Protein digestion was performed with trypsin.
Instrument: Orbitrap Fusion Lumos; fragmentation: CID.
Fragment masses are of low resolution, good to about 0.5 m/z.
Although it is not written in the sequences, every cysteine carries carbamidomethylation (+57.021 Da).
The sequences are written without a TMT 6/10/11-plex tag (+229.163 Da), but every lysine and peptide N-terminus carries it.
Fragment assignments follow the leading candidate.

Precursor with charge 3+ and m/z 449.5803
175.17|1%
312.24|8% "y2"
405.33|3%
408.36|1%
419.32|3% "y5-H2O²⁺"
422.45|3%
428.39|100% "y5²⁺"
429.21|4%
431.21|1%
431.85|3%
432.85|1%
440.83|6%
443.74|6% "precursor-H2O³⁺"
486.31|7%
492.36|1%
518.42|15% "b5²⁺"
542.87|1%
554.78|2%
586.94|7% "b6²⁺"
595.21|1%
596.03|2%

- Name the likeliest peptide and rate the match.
  M[Oxidation]DKGEHR 90%

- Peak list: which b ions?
  b5 and b6.